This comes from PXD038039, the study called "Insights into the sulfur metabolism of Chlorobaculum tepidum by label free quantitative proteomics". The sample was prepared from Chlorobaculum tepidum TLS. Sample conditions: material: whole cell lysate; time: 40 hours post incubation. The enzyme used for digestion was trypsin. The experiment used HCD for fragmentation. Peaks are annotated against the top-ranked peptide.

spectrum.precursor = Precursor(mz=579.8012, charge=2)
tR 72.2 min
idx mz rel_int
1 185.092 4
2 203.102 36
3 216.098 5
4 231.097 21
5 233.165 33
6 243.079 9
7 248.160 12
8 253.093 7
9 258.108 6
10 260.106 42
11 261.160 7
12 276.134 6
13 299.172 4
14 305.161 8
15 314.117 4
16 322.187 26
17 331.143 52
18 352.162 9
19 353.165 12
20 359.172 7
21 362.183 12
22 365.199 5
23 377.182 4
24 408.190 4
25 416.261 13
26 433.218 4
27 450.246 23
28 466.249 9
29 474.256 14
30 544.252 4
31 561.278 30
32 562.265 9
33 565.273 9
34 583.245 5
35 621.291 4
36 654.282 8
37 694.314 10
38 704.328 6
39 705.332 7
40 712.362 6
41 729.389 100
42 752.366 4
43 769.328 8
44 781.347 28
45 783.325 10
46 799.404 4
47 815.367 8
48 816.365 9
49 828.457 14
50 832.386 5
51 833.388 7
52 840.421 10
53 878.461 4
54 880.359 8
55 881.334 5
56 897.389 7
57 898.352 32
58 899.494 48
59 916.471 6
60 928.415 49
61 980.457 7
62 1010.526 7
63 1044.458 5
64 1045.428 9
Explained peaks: 416.261 y3 | 729.389 y6 | 365.199 y6++ | 828.457 y7 | 899.494 y8 | 450.246 y8++ | 260.106 b2 | 331.143 b3 | 712.362 y6-NH3 | 1010.526 y9-NH3 | 243.079 b2-NH3 | 314.117 b3-NH3 | 299.172 int QAV
Likeliest peptide: MQAVPTDQLR (confidence 90%)
Calculated mass: 1157.5863 Da
Share of listed intensity explained: 37%
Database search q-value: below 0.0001
Species: Chlorobaculum tepidum
Precursor neutral mass: 1157.588 Da